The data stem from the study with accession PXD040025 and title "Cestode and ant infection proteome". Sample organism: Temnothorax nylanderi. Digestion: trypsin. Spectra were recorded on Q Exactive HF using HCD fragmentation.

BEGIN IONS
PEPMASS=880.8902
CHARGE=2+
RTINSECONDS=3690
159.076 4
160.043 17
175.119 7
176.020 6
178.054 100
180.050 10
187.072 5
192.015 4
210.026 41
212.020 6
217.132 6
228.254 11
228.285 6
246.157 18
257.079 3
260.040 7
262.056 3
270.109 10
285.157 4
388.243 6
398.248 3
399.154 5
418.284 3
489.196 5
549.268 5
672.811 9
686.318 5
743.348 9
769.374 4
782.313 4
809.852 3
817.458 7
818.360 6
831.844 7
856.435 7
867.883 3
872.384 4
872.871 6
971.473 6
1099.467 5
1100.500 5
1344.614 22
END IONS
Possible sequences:
1. DATEPFEDIGHSTDAR - firm
Modifications: none; Formula: C73H109N21O30; Calculated mass: 1759.7649 Da; Error: +0.5 ppm; Backbone bonds with an ion: 10 of 15; Measured neutral mass: 1759.766 Da; Order taken from the database: D1-A2, T3-E4, P5-F6, S12-D14
Ions assigned:
ion	m/z
y1	175.12
y2	246.16
y5	549.27
y6	686.32
y7	743.35
y8	856.44
y9	971.47
y10	1100.50
y12	1344.61
y12++	672.81
b2	187.07
b3-H2O	270.11
b4-H2O	399.15
a2	159.08
prec-NH3++	872.38
int. PFED	489.20